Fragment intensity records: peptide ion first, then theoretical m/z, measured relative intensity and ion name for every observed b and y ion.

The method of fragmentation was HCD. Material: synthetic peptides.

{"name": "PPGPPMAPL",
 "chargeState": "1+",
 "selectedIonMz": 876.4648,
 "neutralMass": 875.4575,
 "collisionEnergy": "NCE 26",
 "mz": [195.113, 229.155, 252.134, 300.192, 349.187, 528.285, 577.280, 625.338, 648.317, 682.359, 745.370, 779.412],
 "height": [1.0, 6.0, 7.0, 3.0, 7.0, 5.0, 22.0, 44.0, 100.0, 31.0, 5.0, 37.0],
 "ion": ["b2", "y2", "b3", "y3", "b4", "y5", "b6", "y6", "b7", "y7", "b8", "y8"]}

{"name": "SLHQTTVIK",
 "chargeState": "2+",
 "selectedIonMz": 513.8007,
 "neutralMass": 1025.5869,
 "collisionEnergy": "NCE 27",
 "mz": [147.113, 201.123, 260.197, 338.182, 413.743, 466.241, 470.285, 561.361, 567.289, 668.336, 689.419, 767.405, 826.478, 880.489],
 "height": [14.0, 4.0, 8.0, 12.0, 100.0, 4.0, 7.0, 7.0, 5.0, 3.0, 18.0, 8.0, 15.0, 6.0],
 "ion": ["y1", "b2", "y2", "b3", "y7++", "b4", "y8++", "y5", "b5", "b6", "y6", "b7", "y7", "b8"]}

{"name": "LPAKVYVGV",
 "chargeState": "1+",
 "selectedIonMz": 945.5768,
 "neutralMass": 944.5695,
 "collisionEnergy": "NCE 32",
 "mz": [211.144, 274.176, 282.181, 410.276, 437.239, 509.345, 664.403, 672.408, 735.440, 771.476, 828.498, 832.493],
 "height": [23.0, 1.0, 21.0, 65.0, 3.0, 100.0, 12.0, 83.0, 3.0, 80.0, 16.0, 7.0],
 "ion": ["b2", "y3", "b3", "b4", "y4", "b5", "y6", "b6", "y7", "b7", "b8", "y8"]}

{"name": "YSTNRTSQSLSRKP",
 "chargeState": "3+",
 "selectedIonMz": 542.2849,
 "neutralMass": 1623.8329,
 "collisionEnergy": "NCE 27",
 "mz": [116.071, 251.103, 487.299, 600.383, 637.352, 687.415, 687.876, 731.392, 755.392],
 "height": [11.8, 23.5, 23.5, 11.8, 17.7, 23.5, 100.0, 94.1, 29.4],
 "ion": ["y1", "b2", "y4", "y5", "y11++", "y6", "y12++", "y13++", "b13++"]}